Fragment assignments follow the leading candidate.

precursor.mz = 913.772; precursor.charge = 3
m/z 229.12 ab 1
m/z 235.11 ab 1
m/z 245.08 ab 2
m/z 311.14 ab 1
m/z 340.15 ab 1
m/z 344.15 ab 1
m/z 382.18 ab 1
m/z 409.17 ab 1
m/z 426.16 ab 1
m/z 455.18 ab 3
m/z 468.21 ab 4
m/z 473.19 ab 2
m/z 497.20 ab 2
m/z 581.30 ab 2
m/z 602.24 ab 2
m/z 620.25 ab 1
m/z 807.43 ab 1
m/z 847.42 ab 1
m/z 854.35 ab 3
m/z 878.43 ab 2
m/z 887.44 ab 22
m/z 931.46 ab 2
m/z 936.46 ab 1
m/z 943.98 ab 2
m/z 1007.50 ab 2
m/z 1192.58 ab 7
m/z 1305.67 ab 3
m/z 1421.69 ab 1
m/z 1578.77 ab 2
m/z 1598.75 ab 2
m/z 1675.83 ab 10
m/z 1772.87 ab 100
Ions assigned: y6 (807.43); y7 +E (936.46); y8 +A (1007.50); y10 +GQ (1192.58); y11 +I (1305.67); y14 +SAD (1578.77); y15 +P (1675.83); y16 +P (1772.87); b2 +ED (245.08); b4 +LD (473.19); b5 +F (620.25); b7 +YA (854.35); y16-NH3^2+ (878.43); b3-H2O (340.15); b4-H2O (455.18); b5-H2O (602.24); internal DL (229.12); internal YA (235.11); internal FY (311.14); internal DLD (344.15); internal FYA (382.18); internal DFY (426.16); internal PPSAD (468.21); internal DFYA (497.20); internal PPSADI (581.30)
Shortlist:
1. EDLDFYAIPPSADIGQAEMMEIKR	99%
PTMs: none
Elemental formula: C120H187N29O40S2
Calculated mass: 2738.2932 Da
Matched intensity: 83%
Protein match: Uncharacterized protein (SMACR_03826, A0A8S8ZLJ8)
Taxon: Sordaria macrospora
Order taken from the database: E1-D2, L3-D4, Y6-A7, S11-D13, G15-Q16, M19-R24

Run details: Source organism: Sordaria macrospora. Experimental condition: strain: R19027 (wild type); genotype: wild type; genome: PRJNA391581; material: mycelium; time: 7 days; medium: BMM liquid medium; method: trypsin digestion, pH 8. Proteolysis was carried out with trypsin.